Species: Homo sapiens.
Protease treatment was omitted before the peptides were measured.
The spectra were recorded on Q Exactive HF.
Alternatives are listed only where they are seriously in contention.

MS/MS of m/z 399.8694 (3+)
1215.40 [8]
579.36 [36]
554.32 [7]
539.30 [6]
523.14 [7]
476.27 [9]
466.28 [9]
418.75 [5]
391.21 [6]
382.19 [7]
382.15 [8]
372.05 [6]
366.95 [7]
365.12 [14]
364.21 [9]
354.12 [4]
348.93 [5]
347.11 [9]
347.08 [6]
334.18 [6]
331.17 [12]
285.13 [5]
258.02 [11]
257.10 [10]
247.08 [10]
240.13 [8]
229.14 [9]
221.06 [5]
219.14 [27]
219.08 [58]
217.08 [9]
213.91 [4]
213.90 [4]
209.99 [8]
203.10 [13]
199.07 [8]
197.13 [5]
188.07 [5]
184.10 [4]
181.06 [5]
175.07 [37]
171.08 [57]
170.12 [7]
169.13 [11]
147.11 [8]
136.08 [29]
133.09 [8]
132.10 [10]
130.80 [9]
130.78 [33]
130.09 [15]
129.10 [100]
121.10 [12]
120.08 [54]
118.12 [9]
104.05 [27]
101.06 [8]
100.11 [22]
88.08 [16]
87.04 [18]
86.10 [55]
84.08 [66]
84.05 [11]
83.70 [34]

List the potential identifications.
DMDEKIRYK 99%

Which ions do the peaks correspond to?
  147.11 y1
  466.28 y3
  579.36 y4
  418.75 y6++
  476.27 y7++
  247.08 b2
  129.10 y1-H2O
  130.09 y1-NH3
  219.08 a2
  84.05 imm. E-H2O
  84.08 imm. K-NH3
  86.10 imm. L/I
  104.05 imm. M
  136.08 imm. Y

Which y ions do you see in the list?
y1, y3, y4, y6 and y7.

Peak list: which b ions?
b2.

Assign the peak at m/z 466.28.
Identity of m/z 466.28: y3 - the last 3 residues (RYK), charge 1+.

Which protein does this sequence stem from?
Serine/threonine-protein phosphatase 6 regulatory subunit 3 (PPP6R3, Q5H9R7), residues 68 to 76.